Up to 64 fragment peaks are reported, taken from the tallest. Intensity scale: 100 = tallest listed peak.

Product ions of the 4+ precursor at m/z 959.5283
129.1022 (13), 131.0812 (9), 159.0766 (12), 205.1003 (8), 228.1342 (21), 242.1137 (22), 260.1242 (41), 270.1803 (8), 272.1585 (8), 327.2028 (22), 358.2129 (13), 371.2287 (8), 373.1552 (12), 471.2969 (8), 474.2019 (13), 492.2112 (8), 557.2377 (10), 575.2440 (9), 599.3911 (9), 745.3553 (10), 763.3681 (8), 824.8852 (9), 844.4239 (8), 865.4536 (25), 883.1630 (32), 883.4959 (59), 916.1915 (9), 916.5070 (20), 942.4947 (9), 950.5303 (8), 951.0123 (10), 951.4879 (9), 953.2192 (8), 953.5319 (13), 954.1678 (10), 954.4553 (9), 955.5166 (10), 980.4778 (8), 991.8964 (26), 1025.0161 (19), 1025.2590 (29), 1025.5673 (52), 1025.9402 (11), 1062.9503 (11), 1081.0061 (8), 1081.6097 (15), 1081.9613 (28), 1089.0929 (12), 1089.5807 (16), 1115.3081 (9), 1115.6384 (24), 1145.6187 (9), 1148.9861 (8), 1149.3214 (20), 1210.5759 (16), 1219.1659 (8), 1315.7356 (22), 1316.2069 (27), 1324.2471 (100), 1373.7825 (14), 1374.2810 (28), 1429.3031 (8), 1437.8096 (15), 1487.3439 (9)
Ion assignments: 865.45 [y8] | 980.48 [y9] | 1210.58 [y11] | 883.50 [y16^2] | 1025.02 [y19^2] | 1089.09 [y20^2] | 1145.62 [y21^2] | 1219.17 [y22^2] | 1324.25 [y24^2] | 883.16 [y24^3] | 1373.78 [y25^2] | 916.19 [y25^3] | 1437.81 [y26^2] | 1487.34 [y27^2] | 991.90 [y27^3] | 1081.61 [y30^3] | 1115.31 [y31^3] | 1148.99 [y32^3] | 159.08 [b2] | 260.12 [b3] | 492.21 [b5] | 763.37 [b8] | 1089.58 [b11] | 1315.74 [y24-NH3^2] | 1429.30 [y26-NH3^2] | 242.11 [b3-H2O] | 373.16 [b4-H2O] | 474.20 [b5-H2O] | 575.24 [b6-H2O] | 745.36 [b8-H2O] | 844.42 [b9-H2O] | 131.08 [a2] | 228.13 [int. VQ] | 327.20 [int. VVQ] | 358.21 [int. PLF] | 371.23 [int. EKI] | 471.30 [int. PLFI] | 1115.64 [y31^3 M+1] | 1149.32 [y32^3 M+1] | 1374.28 [y25^2 M+1]
Suggested sequence: SATMTTGLVVQVPLFIKPGEKISVKTEDGSYLGRVN
How sure: 90%
Modified residues: none
Error: +6.2 ppm
Explained intensity: 69%
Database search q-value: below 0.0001
From protein: Elongation factor P (efp, B2UQH2)
Organism: Akkermansia muciniphila
Neutral mass: 3834.084 Da

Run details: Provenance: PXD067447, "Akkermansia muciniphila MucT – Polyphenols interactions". Biological source: Akkermansia muciniphila ATCC BAA-835. The sample: strain: MucT (ATCC BAA-835); material: cells; medium: basal medium; treatment: vehicle control; time: 21 h. The peptides result from digestion with trypsin. Measured on Orbitrap Exploris 480 (HCD).